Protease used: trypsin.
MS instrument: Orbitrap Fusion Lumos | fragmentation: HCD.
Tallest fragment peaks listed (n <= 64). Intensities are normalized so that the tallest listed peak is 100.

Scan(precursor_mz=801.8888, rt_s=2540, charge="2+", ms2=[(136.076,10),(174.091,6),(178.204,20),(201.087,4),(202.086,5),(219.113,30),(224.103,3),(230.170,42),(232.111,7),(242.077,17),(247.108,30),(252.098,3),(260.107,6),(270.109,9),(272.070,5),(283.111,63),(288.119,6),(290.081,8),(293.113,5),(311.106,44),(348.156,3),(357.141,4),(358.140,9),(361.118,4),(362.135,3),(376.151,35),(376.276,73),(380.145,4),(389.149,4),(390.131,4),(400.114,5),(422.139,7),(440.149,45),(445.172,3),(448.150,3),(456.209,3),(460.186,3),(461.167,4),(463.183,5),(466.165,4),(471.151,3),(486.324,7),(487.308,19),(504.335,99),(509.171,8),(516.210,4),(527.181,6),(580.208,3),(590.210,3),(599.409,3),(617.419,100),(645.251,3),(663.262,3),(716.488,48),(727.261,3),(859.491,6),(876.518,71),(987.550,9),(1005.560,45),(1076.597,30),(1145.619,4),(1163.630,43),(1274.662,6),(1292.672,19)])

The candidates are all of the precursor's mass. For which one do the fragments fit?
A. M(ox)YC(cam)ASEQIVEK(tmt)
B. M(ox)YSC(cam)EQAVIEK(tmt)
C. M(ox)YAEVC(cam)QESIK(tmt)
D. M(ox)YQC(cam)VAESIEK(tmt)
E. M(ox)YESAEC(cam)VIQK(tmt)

E; M(ox)YESAEC(cam)VIQK(tmt). How many b and y ions does each candidate match? 3 for A, 3 for B, 3 for C, 3 for D and 13 for E.

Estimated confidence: 0.99
Peak annotations: y1 = 376.276 | y2 = 504.335 | y3 = 617.419 | y4 = 716.488 | y5 = 876.518 | y6 = 1005.560 | y7 = 1076.597 | y8 = 1163.630 | y9 = 1292.672 | b2 = 311.106 | b3 = 440.149 | b4 = 527.181 | b6 = 727.261 | y2-H2O = 486.324 | y2-NH3 = 487.308 | y3-H2O = 599.409 | y5-NH3 = 859.491 | y6-H2O = 987.550 | y8-H2O = 1145.619 | y9-H2O = 1274.662 | b2-CH4SO = 247.108 | b3-CH4SO = 376.151 | b3-H2O = 422.139 | b4-CH4SO = 463.183 | b4-H2O = 509.171 | b5-H2O = 580.208 | b6-CH4SO = 663.262 | a2 = 283.111 | internal AE = 201.087 | internal C(cam)V-CO = 232.111 | internal C(cam)V = 260.107 | internal ESA-H2O = 270.109 | internal EC(cam)-H2O = 272.070 | internal ESA = 288.119 | internal EC(cam) = 290.081 | internal YE = 293.113 | internal AEC(cam) = 361.118 | internal YES-H2O = 362.135 | internal YES = 380.145 | internal EC(cam)V = 389.149 | internal SAEC(cam) = 448.150 | internal AEC(cam)V = 460.186 | Y immonium = 136.076 | tag ion = 230.170